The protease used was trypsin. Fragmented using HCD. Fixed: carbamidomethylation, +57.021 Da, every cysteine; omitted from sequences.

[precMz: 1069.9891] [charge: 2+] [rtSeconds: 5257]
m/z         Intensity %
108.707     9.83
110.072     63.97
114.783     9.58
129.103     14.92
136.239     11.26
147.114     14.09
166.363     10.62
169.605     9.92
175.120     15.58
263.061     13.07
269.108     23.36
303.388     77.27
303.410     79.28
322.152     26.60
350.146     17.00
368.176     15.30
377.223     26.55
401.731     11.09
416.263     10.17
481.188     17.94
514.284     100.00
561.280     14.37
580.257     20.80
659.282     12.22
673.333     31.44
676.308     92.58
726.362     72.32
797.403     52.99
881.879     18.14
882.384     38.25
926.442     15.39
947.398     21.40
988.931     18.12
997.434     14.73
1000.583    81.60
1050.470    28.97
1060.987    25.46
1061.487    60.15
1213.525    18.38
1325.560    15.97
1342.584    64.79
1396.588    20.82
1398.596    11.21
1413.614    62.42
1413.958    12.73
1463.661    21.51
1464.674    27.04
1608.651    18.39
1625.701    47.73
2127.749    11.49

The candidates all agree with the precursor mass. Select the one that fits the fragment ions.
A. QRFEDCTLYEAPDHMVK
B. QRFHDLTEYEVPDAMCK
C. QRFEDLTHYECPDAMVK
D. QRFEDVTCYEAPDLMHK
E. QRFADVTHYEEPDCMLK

It's A: QRFEDCTLYEAPDHMVK.

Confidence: very strong
Ions assigned: {"immonium H": 110.072, "y1-H2O": 129.103, "y1": 147.114, "int HM": 269.108, "int PDH": 350.146, "int HMV": 368.176, "y3": 377.223, "int PDHM": 481.188, "y4": 514.284, "b4": 561.280, "int PDHMV": 580.257, "b5-NH3": 659.282, "b5": 676.308, "y6": 726.362, "y7": 797.403, "b14^2": 881.879, "b14^2+i": 882.384, "y8": 926.442, "b15^2": 947.398, "y16-NH3^2": 997.434, "b8": 1050.470, "parent-H2O^2": 1060.987, "parent-NH3^2": 1061.487, "b9": 1213.525, "b10-NH3": 1325.560, "b10": 1342.584, "b11-NH3": 1396.588, "b11": 1413.614, "y12": 1463.661, "y12+i": 1464.674, "b13-NH3": 1608.651, "b13": 1625.701}